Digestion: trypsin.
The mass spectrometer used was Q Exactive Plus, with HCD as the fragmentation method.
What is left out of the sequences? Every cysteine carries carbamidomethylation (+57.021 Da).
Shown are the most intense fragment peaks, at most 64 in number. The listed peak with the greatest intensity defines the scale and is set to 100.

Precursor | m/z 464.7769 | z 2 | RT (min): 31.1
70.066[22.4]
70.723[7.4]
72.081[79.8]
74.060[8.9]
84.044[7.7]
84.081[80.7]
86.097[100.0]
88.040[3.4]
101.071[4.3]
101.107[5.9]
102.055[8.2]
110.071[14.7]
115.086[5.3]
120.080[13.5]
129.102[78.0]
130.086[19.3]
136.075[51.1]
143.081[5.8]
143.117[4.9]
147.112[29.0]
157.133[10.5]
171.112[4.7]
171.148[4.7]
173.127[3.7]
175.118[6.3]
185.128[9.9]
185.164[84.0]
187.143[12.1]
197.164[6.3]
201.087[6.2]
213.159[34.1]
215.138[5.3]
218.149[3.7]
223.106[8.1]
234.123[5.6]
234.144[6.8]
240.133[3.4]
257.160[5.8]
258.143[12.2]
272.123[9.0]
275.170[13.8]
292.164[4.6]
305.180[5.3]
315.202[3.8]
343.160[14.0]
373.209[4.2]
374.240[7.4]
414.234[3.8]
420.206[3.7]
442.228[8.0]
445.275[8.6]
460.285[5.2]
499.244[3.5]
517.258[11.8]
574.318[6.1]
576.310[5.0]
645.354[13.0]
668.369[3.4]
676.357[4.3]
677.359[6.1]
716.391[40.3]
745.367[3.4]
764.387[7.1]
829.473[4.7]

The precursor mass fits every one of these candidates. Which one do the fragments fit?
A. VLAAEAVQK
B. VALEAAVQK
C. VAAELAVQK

A, VLAAEAVQK. Matching b and y ions: 9 for A, 7 for B and 6 for C.

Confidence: 0.99
Fragment ions: 86.097 is L/I immonium | 185.164 is a2 | 84.081 is K-NH3 immonium | 72.081 is V immonium | 129.102 is y1-H2O | 716.391 is y7 | 213.159 is b2 | 147.112 is y1 | 130.086 is y1-NH3 | 343.160 is internal-AAEA | 275.170 is y2 | 645.354 is y6 | 258.143 is y2-NH3 | 157.133 is internal-LA-CO | 185.128 is internal-LA | 272.123 is internal-AAE | 445.275 is y4 | 102.055 is E immonium | 84.044 is E-H2O immonium | 374.240 is y3 | 201.087 is internal-AE | 574.318 is y5 | 101.107 is K immonium | 257.160 is y2-H2O | 143.081 is internal-AA | 115.086 is internal-AA-CO | 143.117 is internal-AV-CO | 171.112 is internal-AV | 829.473 is y8 | 101.071 is Q immonium